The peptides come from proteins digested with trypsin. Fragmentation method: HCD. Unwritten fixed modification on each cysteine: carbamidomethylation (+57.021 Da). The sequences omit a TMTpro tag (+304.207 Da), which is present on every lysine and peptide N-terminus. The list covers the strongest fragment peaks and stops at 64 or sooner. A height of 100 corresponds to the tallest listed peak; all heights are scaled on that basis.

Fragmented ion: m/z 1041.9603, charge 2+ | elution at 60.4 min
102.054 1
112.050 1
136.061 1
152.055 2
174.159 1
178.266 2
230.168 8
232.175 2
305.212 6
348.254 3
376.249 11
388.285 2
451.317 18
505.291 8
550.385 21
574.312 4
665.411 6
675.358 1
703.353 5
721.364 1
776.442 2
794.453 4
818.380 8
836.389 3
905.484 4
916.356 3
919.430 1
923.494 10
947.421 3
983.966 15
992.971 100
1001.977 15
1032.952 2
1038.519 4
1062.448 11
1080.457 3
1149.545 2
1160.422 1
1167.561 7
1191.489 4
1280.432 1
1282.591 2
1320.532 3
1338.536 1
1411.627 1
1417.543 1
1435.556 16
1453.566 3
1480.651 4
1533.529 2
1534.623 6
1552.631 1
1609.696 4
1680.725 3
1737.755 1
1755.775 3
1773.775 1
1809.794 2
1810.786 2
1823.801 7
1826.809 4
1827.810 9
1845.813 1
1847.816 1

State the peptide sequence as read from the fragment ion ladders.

The precursor appears at m/z 1041.9603 with charge 2+; its neutral mass is 2081.906 Da.

Starting from water plus a proton (19.018), the y series reads from the C-terminus:
y1 451.317: +432.299 = K(+304.21)
y2 550.385: +99.068 = V
y3 665.411: +115.026 = D
y4 794.453: +129.042 = E
y5 923.494: +129.041 = E
y6 1038.519: +115.025 = D
y7 1167.561: +129.042 = E
y8 1282.591: +115.030 = D
y9 1411.627: +129.036 = E
Whole peptide (MH+) minus the last y ion: 671.29 = a gap that this step does not resolve

The b-ion series, read from the N-terminus, with a start of 1.007 (one proton):
b1 376.249: +375.242 = A with the terminal +304.21
b2 505.291: +129.042 = E
b(n) 916.356: +411.065 = a gap that this step does not resolve
b(n) 1160.422: +244.066 = a gap consistent with D + E
b(n) 1533.529: +373.107 = a gap that this step does not resolve
What remains between the final b ion and the whole peptide (MH+, less water)? 531.37 = a gap consistent with K(+304.21) + V

Across the two ladders, b 505.291 to the complement of y 1411.627: 167.00 = S(+79.97)

AES[Phospho]EDEDEEDVK, calculated mass 2081.918 Da, is the peptide that was matched.

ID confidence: 99%
Peak identities: y1 451.32, y2 550.39, y3 665.41, y4 794.45, y5 923.49, y6 1038.52, y7 1167.56, y8 1282.59, y9 1411.63, b1 376.25, b2 505.29, b5 916.36, b7 1160.42, b10 1533.53, y4-H2O 776.44, y5-H2O 905.48, y7-H2O 1149.55, y10-H3PO4 1480.65, y11-H3PO4 1609.70, b3-H3PO4 574.31, b4-H3PO4 703.35, b5-H3PO4 818.38, b6-H3PO4 947.42, b7-H3PO4 1062.45, b8-H3PO4 1191.49, b9-H3PO4 1320.53, b10-H3PO4 1435.56, b11-H3PO4 1534.62, a1 348.25, p-H3PO4 2+ 992.97, p-H2O 2+ 1032.95, immonium E 102.05, cleaved tag 305.21